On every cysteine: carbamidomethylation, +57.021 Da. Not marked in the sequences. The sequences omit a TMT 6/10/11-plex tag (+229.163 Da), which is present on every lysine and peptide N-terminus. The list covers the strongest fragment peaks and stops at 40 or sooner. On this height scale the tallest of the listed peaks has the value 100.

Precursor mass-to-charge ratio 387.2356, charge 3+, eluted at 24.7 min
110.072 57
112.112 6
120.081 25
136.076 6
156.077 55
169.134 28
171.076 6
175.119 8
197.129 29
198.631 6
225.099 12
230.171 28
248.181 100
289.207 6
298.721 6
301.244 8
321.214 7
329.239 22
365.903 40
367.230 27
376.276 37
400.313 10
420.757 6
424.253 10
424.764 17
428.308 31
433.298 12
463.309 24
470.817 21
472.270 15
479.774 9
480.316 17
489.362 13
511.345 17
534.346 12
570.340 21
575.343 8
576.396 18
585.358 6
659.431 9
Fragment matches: 175.119 -> y1, 575.343 -> y5, 472.270 -> b2, 585.358 -> b3, 230.171 -> whole tag
Matches:
1. QNLVIMGR [long shot, 35%]
2. QGGPSAGK [long shot, 5%]

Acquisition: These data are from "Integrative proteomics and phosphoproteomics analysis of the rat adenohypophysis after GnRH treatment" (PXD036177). Derived from Rattus norvegicus. The sample: material: adenohypophysis; multiplexed conditions: negative control and GnRH (gonadorelin) treated. Digested with trypsin. Acquisition details: instrument Q Exactive HF, fragmentation HCD.